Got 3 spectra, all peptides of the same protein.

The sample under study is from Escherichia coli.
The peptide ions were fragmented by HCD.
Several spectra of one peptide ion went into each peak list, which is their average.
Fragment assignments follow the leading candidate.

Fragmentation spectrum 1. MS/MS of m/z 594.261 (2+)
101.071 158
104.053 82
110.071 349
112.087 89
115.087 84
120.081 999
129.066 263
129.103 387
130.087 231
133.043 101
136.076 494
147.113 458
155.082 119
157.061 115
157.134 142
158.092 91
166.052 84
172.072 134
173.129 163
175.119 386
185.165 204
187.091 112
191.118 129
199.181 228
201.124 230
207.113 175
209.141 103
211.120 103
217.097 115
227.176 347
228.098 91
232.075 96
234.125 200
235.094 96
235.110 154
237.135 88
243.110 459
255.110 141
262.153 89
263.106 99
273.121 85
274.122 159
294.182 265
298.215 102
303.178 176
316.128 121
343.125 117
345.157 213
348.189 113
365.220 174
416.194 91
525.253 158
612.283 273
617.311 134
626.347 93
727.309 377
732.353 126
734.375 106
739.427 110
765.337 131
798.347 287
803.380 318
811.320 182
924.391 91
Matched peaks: y1+ +K 147.113, y2+ +F 294.182, y3+ +A 365.220, y4+ +C(+57.02) 525.253, y5+ +S 612.283, y6+ +N(+0.98) 727.309, y7+ +A 798.347, b2+ +AG 129.066, b3+ +N 243.110, y1-H2O+ 129.103, y1-NH3+ 130.087, y3-NH3+ 348.189, a2+ 101.071, imm F 120.081, imm C(cam) 133.043
Candidates:
1. AGNFAN(+0.98)SC(+57.02)AFK - 99%

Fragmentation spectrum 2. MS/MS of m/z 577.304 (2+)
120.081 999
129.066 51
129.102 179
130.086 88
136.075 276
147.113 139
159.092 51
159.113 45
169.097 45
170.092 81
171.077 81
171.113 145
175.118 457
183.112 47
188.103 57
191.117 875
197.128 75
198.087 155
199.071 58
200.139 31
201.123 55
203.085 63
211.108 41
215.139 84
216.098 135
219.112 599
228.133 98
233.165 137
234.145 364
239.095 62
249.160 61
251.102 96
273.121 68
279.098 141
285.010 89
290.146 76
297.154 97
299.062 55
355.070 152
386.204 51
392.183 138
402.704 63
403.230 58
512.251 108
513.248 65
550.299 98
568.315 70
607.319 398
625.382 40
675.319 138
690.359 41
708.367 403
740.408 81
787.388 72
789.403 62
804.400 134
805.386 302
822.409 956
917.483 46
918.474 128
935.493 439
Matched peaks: y1+ +R 175.118, y2+ +D 290.146, y3+ +L 403.230, y4+ +F 550.299, y5+ +G 607.319, y6+ +T 708.367, y7+ +N 822.409, y8+ +I 935.493, b2+ +AF 219.112, y2-NH3+ 273.121, y3-NH3+ 386.204, y6-H2O+ 690.359, y7-H2O+ 804.400, y7-NH3+ 805.386, y7-H2O++ 402.704, y8-H2O+ 917.483, y8-NH3+ 918.474, a2+ 191.117, int NT-CO 188.103, int NT-H2O 198.087, int IN-CO 200.139, int NT 216.098, int IN 228.133, imm F 120.081
Candidates:
1. AFINTGFLDR - 99%

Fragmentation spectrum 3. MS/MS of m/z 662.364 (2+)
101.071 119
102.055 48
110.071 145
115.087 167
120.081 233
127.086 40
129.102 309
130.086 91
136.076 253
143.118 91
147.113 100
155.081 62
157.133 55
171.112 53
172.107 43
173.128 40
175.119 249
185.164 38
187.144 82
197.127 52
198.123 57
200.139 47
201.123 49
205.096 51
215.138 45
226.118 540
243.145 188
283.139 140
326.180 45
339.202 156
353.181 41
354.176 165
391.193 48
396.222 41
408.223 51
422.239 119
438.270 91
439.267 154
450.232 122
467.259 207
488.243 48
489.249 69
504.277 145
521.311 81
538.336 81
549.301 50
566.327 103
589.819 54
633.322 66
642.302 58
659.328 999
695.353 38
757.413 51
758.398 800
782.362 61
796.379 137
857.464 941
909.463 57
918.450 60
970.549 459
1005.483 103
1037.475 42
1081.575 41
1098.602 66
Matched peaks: y1+ +R 175.119, y6+ 659.328, y7+ +V 758.398, y8+ +V 857.464, y9+ +L 970.549, y10+ +Q 1098.602, b3+ +AGP 226.118, b4+ +Q 354.176, b5+ +L 467.259, b6+ +V 566.327, y6-NH3+ 642.302, y10-NH3+ 1081.575, y11-NH3++ 589.819, b5-NH3+ 450.232, b6-NH3+ 549.301, a2+ 101.071, a3+ 198.123, a4+ 326.180, a5+ 439.267, a6+ 538.336, int GP-CO 127.086, int GP 155.081, int VP 197.127, int GPQ 283.139, int PQL 339.202, int GPQL 396.222, int PQLV 438.270
Candidates:
1. AGPQLVVPAMNAR - 99%

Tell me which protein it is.
Malate synthase G (glcB, P37330).

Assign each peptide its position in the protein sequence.
AGPQLVVPAMNAR (113-125), AFINTGFLDR (447-456), AGNFANSCAFK (681-691).

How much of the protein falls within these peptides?
The protein has 723 residues and they cover 34 of them (5%).